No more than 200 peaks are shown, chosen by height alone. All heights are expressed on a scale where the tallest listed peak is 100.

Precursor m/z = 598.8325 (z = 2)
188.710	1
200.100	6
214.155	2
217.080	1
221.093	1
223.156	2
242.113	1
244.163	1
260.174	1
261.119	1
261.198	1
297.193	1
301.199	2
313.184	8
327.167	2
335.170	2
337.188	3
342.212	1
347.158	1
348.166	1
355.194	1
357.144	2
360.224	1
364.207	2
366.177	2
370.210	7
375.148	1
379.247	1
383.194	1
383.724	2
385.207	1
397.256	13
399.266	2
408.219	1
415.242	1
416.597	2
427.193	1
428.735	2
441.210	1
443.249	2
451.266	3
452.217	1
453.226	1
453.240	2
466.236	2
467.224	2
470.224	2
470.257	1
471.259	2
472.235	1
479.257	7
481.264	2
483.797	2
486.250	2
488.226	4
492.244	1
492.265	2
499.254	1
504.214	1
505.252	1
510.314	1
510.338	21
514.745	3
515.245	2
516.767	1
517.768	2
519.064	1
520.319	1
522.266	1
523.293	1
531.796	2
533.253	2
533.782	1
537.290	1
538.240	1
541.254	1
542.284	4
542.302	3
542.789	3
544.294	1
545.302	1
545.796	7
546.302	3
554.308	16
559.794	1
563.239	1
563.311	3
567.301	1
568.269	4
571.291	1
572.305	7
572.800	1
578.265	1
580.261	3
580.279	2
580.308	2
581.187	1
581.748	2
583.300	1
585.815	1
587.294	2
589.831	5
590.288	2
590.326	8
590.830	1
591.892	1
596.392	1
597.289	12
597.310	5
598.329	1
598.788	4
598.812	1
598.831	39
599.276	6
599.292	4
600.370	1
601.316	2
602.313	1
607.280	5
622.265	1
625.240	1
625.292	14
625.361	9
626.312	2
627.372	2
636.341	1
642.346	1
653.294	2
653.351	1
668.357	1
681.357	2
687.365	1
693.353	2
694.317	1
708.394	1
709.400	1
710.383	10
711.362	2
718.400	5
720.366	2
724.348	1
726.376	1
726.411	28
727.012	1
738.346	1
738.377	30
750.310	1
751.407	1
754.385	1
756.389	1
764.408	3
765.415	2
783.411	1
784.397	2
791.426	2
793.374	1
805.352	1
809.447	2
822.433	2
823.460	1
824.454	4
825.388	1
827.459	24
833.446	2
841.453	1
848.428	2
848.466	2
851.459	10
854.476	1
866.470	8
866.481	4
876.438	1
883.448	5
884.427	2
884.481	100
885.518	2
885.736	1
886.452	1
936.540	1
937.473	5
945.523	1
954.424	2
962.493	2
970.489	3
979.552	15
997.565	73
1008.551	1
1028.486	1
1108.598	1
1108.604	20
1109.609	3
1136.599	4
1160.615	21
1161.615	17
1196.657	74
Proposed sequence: AQIGTTDLHIK (near certain, 99%)
Elemental formula: C52H89N15O17
Error: -4.7 ppm
Backbone bonds with an ion: 9 of 10
Observed mass: 1195.650 Da
Fragment annotation: [(200.100, "b2"), (217.080, "int. TD"), (313.184, "b3"), (342.212, "a4"), (355.194, "y6-NH3^2"), (366.177, "int. DLH"), (370.210, "b4"), (375.148, "int. GTTD"), (379.247, "y3-H2O"), (397.256, "y3"), (453.240, "b5-H2O"), (467.224, "int. TDLH"), (471.259, "b5"), (479.257, "int. DLHI"), (510.338, "y4"), (516.767, "b10-H2O^2"), (554.308, "y10-H2O^2"), (563.311, "y10^2"), (572.305, "b6"), (589.831, "precursor-H2O^2"), (590.326, "precursor-NH3^2"), (590.830, "precursor-NH3^2+i"), (598.831, "precursor^2"), (625.361, "y5"), (708.394, "y6-H2O"), (726.411, "y6"), (809.447, "y7-H2O"), (827.459, "y7"), (866.470, "y8-H2O"), (884.481, "y8"), (937.473, "b9"), (979.552, "y9-H2O"), (997.565, "y9"), (1108.604, "y10-NH3"), (1109.609, "y10-NH3+i"), (1196.657, "precursor")]

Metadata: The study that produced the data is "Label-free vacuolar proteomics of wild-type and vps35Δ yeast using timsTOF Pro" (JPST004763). The sample was sourced from Saccharomyces cerevisiae. Conditions of this sample: strain: BY4741; material: isolated vacuoles; genotype: vps35 deletion; time: stationary phase. The digest was prepared with trypsin. Mass spectrometer: timsTOF Pro.